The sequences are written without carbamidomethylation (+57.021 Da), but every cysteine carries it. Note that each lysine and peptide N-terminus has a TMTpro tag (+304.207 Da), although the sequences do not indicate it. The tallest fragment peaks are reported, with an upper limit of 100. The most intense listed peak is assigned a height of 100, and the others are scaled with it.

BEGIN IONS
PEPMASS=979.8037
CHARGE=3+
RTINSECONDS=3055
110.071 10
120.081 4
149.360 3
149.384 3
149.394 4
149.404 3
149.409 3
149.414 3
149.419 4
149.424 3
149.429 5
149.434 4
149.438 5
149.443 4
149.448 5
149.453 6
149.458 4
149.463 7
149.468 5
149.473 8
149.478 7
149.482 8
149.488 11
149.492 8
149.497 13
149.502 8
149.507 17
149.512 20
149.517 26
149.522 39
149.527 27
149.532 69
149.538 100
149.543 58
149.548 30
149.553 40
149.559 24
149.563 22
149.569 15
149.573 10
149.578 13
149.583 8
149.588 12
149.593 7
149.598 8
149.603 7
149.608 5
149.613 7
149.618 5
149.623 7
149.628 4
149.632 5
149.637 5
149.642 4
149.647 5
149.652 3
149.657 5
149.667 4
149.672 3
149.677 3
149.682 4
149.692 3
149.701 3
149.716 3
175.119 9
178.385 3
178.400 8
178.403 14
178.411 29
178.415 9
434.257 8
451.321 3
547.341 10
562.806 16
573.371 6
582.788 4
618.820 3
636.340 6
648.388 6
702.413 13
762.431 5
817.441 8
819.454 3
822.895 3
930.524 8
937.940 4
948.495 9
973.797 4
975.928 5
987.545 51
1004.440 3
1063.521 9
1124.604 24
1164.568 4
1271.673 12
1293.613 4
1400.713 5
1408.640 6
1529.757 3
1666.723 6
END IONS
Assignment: ELTNGEDTEDEEFHGLDEATLLR
Confidence: 99%
Modified residues: only the fixed ones
Elemental formula: C118[13C]7H194N30[15N]2O49
Calculated mass: 2936.3848 Da
Error: +1.5 ppm
Share of listed intensity explained: 24%
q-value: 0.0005
Protein: Vacuolar protein-sorting-associated protein 25 (VPS25, Q9BRG1)
Residues: 129-151
Taxon: Homo sapiens
Neutral mass: 2936.389 Da
Cleavage: one end was not made by the enzyme
Order taken from the database: A19-L22
Assigned peaks: 110.071 -> imm. H | 120.081 -> imm. F | 175.119 -> y1 | 434.257 -> b1 | 547.341 -> b2 | 562.806 -> y10^2+ | 573.371 -> y5 | 636.340 -> y11^2+ | 648.388 -> b3 | 702.413 -> y6 | 762.431 -> b4 | 817.441 -> y7 | 819.454 -> b5 | 822.895 -> y14^2+ | 930.524 -> y8 | 937.940 -> y16^2+ | 948.495 -> b6 | 973.797 -> precursor-18^3+ | 975.928 -> b14^2+ | 987.545 -> y9 | 1004.440 -> b15^2+ | 1063.521 -> b7 | 1124.604 -> y10 | 1164.568 -> b8 | 1271.673 -> y11 | 1293.613 -> b9 | 1400.713 -> y12 | 1408.640 -> b10 | 1529.757 -> y13 | 1666.723 -> b12

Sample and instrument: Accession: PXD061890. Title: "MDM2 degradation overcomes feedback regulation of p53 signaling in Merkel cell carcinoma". Material from Homo sapiens was analysed. The proteins had been digested by trypsin. The mass spectrometer used was Orbitrap Fusion Lumos, with HCD as the fragmentation method.